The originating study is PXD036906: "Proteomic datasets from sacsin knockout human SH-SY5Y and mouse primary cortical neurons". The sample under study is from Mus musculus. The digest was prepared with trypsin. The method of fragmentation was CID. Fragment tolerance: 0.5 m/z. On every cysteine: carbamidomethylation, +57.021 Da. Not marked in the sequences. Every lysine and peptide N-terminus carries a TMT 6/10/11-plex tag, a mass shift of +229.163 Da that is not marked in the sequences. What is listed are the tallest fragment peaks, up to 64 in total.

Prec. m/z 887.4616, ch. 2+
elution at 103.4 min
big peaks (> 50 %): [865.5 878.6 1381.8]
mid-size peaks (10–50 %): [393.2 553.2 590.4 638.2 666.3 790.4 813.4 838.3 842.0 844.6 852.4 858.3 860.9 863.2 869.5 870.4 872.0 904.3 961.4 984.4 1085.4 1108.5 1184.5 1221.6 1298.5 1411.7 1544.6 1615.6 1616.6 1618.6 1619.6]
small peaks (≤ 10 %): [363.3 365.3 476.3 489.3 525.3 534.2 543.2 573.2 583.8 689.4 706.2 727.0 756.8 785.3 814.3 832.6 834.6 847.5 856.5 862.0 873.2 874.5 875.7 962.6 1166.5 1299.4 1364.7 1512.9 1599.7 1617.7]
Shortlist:
  YCLFGNTVNLTSR	very high
Mods: only the fixed ones
Protein's organism: Mus musculus
Observed mass: 1772.909 Da
Marked peaks: 363.3 = y3, 365.3 = a1, 393.2 = b1, 476.3 = y4, 525.3 = a2, 553.2 = b2, 573.2 = y5-NH3, 590.4 = y5, 638.2 = a3, 666.3 = b3, 689.4 = y6, 785.3 = a4, 790.4 = y7, 813.4 = b4, 814.3 = b4 iso1, 852.4 = b5-H2O, 870.4 = b5, 878.6 = parent-H2O++, 961.4 = y9, 984.4 = b6, 1085.4 = b7, 1108.5 = y10, 1166.5 = b8-H2O, 1184.5 = b8, 1221.6 = y11, 1298.5 = b9, 1299.4 = b9 iso1, 1364.7 = y12-NH3, 1381.8 = y12, 1411.7 = b10, 1512.9 = b11, 1599.7 = b12